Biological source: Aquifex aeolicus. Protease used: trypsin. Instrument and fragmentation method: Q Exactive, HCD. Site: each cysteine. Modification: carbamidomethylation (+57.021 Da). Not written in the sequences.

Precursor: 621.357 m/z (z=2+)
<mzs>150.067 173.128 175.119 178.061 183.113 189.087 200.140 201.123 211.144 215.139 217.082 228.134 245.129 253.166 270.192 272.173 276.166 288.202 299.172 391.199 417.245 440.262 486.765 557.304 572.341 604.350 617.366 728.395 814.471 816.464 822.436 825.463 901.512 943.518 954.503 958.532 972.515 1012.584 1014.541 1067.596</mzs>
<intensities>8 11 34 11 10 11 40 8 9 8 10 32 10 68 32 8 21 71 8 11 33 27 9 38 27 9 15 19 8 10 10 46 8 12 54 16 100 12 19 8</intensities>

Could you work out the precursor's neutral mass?
Multiplying (m/z − 1.00728) by 2 gives a neutral mass of 1240.699 Da.

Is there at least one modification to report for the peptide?
No, none.

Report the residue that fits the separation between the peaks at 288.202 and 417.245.
Spacing 129.043 -> glutamate (E), residue mass 129.043.

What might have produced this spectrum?
LRPFPVDEIR, probable, 95%

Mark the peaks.
| m/z | ion |
|---|---|
| 972.515 | y8+ |
| 288.202 | y2+ |
| 253.166 | b2-NH3+ |
| 954.503 | b8+ |
| 825.463 | b7+ |
| 175.119 | y1+ |
| 417.245 | y3+ |
| 270.192 | b2+ |
| 728.395 | y6+ |
| 245.129 | internal PF |
| 486.765 | y8++ |
| 1067.596 | b9+ |

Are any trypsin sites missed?
No.

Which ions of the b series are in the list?
b2, b7, b8 and b9.